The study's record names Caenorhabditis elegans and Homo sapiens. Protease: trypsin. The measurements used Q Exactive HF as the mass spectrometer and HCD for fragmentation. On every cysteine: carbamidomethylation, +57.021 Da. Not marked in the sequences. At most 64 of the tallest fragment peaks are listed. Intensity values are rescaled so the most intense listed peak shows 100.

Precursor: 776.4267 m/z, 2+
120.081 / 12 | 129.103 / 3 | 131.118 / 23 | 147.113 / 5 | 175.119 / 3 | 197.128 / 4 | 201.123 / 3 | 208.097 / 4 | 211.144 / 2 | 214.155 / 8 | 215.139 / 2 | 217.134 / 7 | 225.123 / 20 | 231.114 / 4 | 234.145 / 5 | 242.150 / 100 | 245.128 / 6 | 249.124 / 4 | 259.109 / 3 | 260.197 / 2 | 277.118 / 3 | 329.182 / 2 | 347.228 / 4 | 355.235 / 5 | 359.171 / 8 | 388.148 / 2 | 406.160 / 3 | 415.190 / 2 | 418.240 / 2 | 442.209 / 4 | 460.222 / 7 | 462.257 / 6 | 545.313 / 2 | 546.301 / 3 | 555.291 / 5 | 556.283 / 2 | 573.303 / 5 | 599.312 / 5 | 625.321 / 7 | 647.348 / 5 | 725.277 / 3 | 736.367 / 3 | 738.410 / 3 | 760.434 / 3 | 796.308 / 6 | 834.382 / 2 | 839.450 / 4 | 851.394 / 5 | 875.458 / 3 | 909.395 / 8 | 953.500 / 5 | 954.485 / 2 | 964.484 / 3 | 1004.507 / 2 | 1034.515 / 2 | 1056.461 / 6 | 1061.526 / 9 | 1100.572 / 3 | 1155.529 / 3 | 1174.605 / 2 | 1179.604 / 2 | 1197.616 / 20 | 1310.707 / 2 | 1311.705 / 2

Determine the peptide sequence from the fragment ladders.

The uncharged mass of the precursor at m/z 776.4267 (2+) is 1550.839 Da.

y series, read from the C-terminus, beginning at water plus a proton (19.018):
y1 147.113: +128.095 = K
y2 234.145: +87.032 = S
y3 347.228: +113.083 = L/I
y4 462.257: +115.029 = D
y5 625.321: +163.064 = Y
y6 738.410: +113.089 = L/I
y7 839.450: +101.040 = T
y8 953.500: +114.050 = N
y9 1100.572: +147.072 = F
y10 1197.616: +97.044 = P
y11 1310.707: +113.091 = L/I
MH+ exceeds the last y ion by 241.14, corresponding to a gap that could be L/I + Q

b series, reading in from the N-terminus, initial value a proton (1.007):
b2 242.150: +241.143 = a gap that could be L/I + Q
b3 355.235: +113.085 = L/I

Reading, N- to C-terminus: [241.143]LPFNTLYDLSK (unresolved stretches are given as masses). Read L as L or I.

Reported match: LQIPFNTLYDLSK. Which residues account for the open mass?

241.143 Da is LQ, whose residues add up to 241.143.
Whole peptide: calculated 1550.834 Da, measured 1550.839.

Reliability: high
Peak labels:
m/z 120.081: Imm-F
m/z 129.103: y1-18
m/z 147.113: y1
m/z 197.128: int. TL-18
m/z 201.123: int. LS
m/z 211.144: int. IP
m/z 214.155: a2
m/z 215.139: int. TL
m/z 217.134: int. PF-28
m/z 225.123: b2-17
m/z 234.145: y2
m/z 242.150: b2
m/z 245.128: int. PF
m/z 329.182: int. NTL
m/z 347.228: y3
m/z 355.235: b3
m/z 359.171: int. PFN
m/z 460.222: int. PFNT
m/z 462.257: y4
m/z 573.303: int. PFNTL
m/z 599.312: y10^2+
m/z 625.321: y5
m/z 647.348: y11-17^2+
m/z 736.367: int. PFNTLY
m/z 738.410: y6
m/z 839.450: y7
m/z 953.500: y8
m/z 1100.572: y9
m/z 1179.604: y10-18
m/z 1197.616: y10
m/z 1310.707: y11
m/z 1311.705: y11 isotope